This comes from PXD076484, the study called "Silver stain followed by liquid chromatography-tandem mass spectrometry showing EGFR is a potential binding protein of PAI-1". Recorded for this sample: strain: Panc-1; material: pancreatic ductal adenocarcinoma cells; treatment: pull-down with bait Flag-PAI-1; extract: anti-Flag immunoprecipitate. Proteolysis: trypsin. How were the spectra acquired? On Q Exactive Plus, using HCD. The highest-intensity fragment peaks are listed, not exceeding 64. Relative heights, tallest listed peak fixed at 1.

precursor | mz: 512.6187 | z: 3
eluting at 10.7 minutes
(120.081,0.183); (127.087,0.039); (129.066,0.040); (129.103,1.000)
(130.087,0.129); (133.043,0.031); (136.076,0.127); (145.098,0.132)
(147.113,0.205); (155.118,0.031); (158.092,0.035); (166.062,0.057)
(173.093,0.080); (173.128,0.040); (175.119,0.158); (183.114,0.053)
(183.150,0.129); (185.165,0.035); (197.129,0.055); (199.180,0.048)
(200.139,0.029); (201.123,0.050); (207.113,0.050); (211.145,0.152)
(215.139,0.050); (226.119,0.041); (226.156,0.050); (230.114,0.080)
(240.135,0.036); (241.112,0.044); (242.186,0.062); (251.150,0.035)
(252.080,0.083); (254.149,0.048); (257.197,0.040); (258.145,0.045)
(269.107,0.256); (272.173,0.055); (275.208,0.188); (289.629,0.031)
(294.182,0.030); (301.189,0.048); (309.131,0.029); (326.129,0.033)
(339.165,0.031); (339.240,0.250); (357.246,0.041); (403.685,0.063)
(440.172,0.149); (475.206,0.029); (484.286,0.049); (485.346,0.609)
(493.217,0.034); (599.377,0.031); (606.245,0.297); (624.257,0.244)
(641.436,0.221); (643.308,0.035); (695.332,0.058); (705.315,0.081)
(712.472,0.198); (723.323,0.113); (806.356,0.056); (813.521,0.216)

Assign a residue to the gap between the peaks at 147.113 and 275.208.
The distance between the peaks is 128.095, which fits the residue mass of lysine (K), 128.095.

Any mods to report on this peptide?
None to report.

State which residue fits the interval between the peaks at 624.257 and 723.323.
Gap 99.066: valine (V), residue mass 99.068.

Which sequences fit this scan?
MHGGGPSVTAGVPLKK (99%)

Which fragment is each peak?
129.10 y1-H2O
485.35 y4
606.25 b7-H2O
269.11 b2
339.24 internal PLK
624.26 b7
641.44 y6
813.52 y8
147.11 y1
712.47 y7
275.21 y2
211.15 internal PL
440.17 b5
145.10 internal TA-CO
130.09 y1-NH3
183.15 internal PL-CO
723.32 b8
705.32 b8-H2O
173.09 internal TA
230.11 internal TAG
403.69 b9-H2O²⁺
242.19 internal LK
695.33 a8
806.36 b9-H2O
197.13 internal VP
183.11 internal VT-H2O
201.12 internal VT
254.15 internal GVP
241.11 a2
173.13 internal VT-CO
129.07 internal AG
257.20 y2-H2O
326.13 b3
309.13 internal HGGG

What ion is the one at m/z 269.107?
m/z 269.107 is due to b2, that is, the first 2 residues (MH), charge 1+.

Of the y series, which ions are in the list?
y1, y2, y4, y6, y7 and y8.